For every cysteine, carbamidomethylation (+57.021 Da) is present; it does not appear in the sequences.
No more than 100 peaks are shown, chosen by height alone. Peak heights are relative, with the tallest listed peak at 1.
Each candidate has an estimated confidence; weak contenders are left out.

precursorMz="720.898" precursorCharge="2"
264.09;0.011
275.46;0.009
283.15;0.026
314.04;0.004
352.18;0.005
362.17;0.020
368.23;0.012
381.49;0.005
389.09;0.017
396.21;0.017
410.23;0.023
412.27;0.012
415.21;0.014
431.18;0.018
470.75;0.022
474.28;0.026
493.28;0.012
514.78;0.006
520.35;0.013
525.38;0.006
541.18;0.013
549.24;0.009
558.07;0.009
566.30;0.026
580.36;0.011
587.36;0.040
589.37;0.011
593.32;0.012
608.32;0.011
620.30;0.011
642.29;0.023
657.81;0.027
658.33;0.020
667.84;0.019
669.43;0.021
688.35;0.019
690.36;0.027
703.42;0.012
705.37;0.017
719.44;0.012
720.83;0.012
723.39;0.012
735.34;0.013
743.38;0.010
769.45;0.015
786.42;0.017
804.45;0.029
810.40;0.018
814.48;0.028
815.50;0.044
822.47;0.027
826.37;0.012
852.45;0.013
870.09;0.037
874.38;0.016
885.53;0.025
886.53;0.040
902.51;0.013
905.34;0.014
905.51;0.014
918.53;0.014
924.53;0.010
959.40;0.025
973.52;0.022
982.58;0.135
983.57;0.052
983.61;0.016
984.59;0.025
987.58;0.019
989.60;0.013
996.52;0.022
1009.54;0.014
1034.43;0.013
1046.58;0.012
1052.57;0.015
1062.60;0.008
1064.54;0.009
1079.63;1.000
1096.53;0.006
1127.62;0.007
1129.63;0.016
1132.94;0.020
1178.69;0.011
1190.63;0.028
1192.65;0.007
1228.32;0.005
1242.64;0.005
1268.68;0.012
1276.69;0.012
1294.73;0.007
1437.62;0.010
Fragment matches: y3 +LWR = 474.28, y4 +I = 587.36, y6 +NL = 814.48, y7 +A = 885.53, y8 +P = 982.58, y9 +P = 1079.63, y10 +V = 1178.69, b3 +FDV = 362.17, y11-NH3 = 1276.69, b10-H2O = 1062.60, PPANL internal = 493.28
Candidates: {"FDVPPANLILWR": 0.99}
PTMs: none
Calculated monoisotopic mass: 1439.7925 Da
Share of listed intensity explained: 50%
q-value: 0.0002
Protein: Ciliary microtubule inner protein 3 (Cimip3, Q8K168)
Position in protein: 198-209
Taxon: Mus musculus
Order not fixed by the main ion series: F1-D2, N7-L8, L10-R12

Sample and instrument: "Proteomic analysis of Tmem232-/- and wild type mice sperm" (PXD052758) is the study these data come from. The sample was obtained from Mus musculus. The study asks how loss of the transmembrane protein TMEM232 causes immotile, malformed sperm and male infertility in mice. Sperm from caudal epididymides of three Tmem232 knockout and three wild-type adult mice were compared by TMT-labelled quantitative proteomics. Conditions of this sample: material: sperm from caudal epididymis; time: 8 weeks old; multiplexed genotypes: Tmem232 knockout and wild type. The digestion used trypsin. MS instrument: timsTOF Pro. These are deconvoluted peaks, so an ion of higher charge, the precursor included, can appear at its 1+ m/z.